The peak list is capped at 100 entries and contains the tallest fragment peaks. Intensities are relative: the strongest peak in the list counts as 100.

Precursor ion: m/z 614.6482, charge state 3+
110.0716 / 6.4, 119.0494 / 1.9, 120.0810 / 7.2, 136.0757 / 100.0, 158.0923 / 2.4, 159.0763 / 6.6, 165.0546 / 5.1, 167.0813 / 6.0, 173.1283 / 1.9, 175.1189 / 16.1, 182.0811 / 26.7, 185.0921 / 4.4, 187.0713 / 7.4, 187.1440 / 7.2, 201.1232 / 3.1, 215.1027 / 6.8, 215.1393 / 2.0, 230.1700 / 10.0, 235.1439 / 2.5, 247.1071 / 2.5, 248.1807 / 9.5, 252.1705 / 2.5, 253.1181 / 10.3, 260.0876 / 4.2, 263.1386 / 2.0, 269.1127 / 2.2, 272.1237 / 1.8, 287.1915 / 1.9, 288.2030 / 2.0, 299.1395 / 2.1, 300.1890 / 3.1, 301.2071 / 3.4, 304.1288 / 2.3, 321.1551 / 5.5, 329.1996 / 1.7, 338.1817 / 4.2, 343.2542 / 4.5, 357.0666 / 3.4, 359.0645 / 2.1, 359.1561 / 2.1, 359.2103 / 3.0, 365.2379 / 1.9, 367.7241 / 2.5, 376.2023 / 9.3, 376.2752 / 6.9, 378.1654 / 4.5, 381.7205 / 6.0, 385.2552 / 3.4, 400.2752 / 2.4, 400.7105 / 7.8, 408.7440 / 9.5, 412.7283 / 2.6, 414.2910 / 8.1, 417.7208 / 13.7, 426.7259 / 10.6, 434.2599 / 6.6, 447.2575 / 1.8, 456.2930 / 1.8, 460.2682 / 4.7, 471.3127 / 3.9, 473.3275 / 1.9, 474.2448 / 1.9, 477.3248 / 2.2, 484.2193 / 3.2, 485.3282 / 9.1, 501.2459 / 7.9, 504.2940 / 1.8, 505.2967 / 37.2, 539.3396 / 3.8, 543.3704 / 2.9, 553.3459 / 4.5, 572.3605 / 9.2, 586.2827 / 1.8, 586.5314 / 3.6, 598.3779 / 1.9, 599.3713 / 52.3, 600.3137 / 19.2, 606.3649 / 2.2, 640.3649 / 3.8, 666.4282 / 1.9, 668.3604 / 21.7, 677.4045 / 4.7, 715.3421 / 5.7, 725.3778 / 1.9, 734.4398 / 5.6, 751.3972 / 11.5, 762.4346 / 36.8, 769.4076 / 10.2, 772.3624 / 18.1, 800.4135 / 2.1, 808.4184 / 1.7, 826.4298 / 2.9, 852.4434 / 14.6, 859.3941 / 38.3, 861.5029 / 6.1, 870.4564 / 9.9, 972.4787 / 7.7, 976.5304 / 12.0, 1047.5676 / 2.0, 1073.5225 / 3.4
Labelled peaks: y1 (175.1189), y2 (338.1817), y3 (501.2459), y4 (600.3137), y5 (715.3421), y6 (772.3624), y7 (859.3941), y8 (972.4787), y9 (1073.5225), b1 (287.1915), b2 (434.2599), b3 (505.2967), b4 (668.3604), b5 (769.4076), b6 (870.4564), y1-NH3 (158.0923), y2-NH3 (321.1551), y3-NH3 (484.2193), b5-H2O (751.3972), b6-H2O (852.4434), a4 (640.3649), LS-CO internal (173.1283), TL-CO internal (187.1440), LS internal (201.1232), DV internal (215.1027), TL internal (215.1393), VY-CO internal (235.1439), SGD internal (260.0876), VY internal (263.1386), GDV internal (272.1237), SGDV internal (359.1561), DVY internal (378.1654), immonium F (120.0810), immonium Y (136.0757), cleaved tag (230.1700)
Potential peptides:
1. (tmt)-GFAYTTLSGDVYYR - almost certain
Modifications: a TMT 6/10/11-plex tag on the N-terminus; Elemental formula: C83[13C]4H125N18[15N]O25; Precursor error: +1.6 ppm; Share of listed intensity explained: 51%; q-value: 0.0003; From protein: Cysteine--tRNA ligase (cysS, A0ABX6NER0); Neutral mass: 1840.923 Da; Residues whose order the peaks leave open: none

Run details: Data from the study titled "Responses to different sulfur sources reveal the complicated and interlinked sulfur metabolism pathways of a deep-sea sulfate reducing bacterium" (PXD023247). Species: Oceanidesulfovibrio marinus. Conditions of this sample: run type: fraction series; strain: CS1; material: cells. Enzyme used for proteolysis: trypsin. The measurements used Q Exactive Plus as the mass spectrometer and HCD for fragmentation.